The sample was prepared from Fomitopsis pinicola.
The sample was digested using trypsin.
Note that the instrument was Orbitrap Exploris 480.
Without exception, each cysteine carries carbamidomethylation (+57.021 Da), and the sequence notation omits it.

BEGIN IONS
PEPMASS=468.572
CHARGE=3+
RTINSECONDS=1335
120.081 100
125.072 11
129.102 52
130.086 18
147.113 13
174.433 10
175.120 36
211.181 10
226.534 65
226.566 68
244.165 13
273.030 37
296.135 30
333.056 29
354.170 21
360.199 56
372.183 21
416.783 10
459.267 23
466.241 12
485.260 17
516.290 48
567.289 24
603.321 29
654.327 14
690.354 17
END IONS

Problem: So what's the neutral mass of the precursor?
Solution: From (m/z − 1.00728) × 3 we get 1402.694 Da.

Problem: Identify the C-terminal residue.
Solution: R, that is, arginine.

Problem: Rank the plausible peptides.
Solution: TGHIGTFSSGVANR (very strong)

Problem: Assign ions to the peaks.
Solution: 175.120 (y1); 360.199 (y3); 459.267 (y4); 516.290 (y5); 603.321 (y6); 690.354 (y7); 296.135 (b3); 466.241 (b5); 567.289 (b6); 120.081 (F immonium)